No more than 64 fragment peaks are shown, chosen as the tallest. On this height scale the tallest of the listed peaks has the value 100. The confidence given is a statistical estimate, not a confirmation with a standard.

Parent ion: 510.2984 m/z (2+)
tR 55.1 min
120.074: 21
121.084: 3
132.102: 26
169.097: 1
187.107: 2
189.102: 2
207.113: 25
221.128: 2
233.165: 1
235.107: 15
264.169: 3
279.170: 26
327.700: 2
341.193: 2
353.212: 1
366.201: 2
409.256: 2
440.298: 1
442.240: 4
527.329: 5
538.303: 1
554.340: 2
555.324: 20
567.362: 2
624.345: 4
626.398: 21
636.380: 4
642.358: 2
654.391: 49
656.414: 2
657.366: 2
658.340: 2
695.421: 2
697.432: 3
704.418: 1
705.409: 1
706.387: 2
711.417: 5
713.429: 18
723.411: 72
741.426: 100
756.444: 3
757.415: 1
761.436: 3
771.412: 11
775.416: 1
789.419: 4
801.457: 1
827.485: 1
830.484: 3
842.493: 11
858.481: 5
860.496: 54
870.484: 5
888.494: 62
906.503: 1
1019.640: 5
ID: SPRTIVSFL
Posterior probability: 0.99
Chemical formula: C47H78N12O13
Monoisotopic mass: 1018.5811 Da
Error: +1.1 ppm
Protein: Serine/threonine-protein kinase 36 (STK36, Q9NRP7)
Protein positions: 1058-1066
Taxon: Homo sapiens
Measured neutral mass: 1018.582 Da
Residues whose order the peaks leave open: S1-R3
Peak identities: y1 132.102, int VS-H2O 169.097, int VS 187.107, int SF-CO 207.113, int SF 235.107, y2 279.170, b6 2+ 327.700, b3 341.193, y3 366.201, b4 442.240, a5 527.329, b5-NH3 538.303, b5 555.324, int PRTIV 567.362, a6 626.398, b6-H2O 636.380, b6 654.391, a7 713.429, b7-H2O 723.411, b7 741.426, a8 860.496, b8-H2O 870.484, b8 888.494

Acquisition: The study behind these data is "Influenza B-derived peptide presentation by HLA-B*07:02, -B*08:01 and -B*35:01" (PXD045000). The sample was obtained from Homo sapiens. Experimental condition: strain: C1R.B*07:02; material: B-lymphoblastoid cells; genotype: transfected with HLA-B*07:02; treatment: uninfected; extract: HLA class I peptides immunopurified with W6/32 antibody; fraction: pool 2. Note that the peptides were measured with no protease digestion. Measurements were performed with Q Exactive as the instrument.